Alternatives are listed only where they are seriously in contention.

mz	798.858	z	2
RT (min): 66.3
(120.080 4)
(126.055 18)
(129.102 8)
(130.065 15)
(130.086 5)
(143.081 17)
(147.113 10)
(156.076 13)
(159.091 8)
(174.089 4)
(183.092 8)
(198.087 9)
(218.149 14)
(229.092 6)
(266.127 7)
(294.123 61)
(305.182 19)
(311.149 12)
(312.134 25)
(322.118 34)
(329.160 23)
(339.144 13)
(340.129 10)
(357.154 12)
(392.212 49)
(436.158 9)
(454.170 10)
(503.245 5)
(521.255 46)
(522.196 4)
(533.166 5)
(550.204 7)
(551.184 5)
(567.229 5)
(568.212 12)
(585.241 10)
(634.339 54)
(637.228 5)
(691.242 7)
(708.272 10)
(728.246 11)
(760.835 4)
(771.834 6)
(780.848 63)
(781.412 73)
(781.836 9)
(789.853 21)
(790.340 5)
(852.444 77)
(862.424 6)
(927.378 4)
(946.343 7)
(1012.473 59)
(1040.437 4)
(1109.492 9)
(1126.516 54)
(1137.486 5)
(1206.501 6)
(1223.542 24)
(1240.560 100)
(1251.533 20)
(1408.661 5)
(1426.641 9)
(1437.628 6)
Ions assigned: y(1) +K = 147.11, y(2) +A = 218.15, y(3) +S = 305.18, y(4) +S = 392.21, y(5) +E = 521.26, y(6) +L = 634.34, y(7) +F = 781.41, y(8) +A = 852.44, y(9) +C[Carbamidomethyl] = 1012.47, y(10) +N = 1126.52, y(11) +N = 1240.56, y(12) +W = 1426.64, b(2) +[Acetyl]-QW = 357.15, b(4) +NN = 585.24, y(1)-H2O = 129.10, y(1)-NH3 = 130.09, y(5)-H2O = 503.25, y(10)-NH3 = 1109.49, y(11)-NH3 = 1223.54, b(2)-H2O = 339.14, b(2)-NH3 = 340.13, b(3)-NH3 = 454.17, b(4)-H2O = 567.23, b(4)-NH3 = 568.21, b(5)-NH3 = 728.25, b(7)-NH3 = 946.34, a(1) = 143.08, a(2) = 329.16, p-H2O(2+) = 789.85, p-NH3(2+) = 790.34, internal-NN = 229.09, immonium F = 120.08, immonium W = 159.09
Suggested sequence: [Acetyl]-QWNNC[Carbamidomethyl]AFLESSAK, secure
PTMs: acetylation on the N-terminus and carbamidomethylation on C5
Elemental formula: C69H101N19O23S
Theoretical neutral mass: 1595.7038 Da
Bond coverage: 12 of 12

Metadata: Origin (species): Homo sapiens. Protein digestion was performed with trypsin. The fragmentation method was HCD.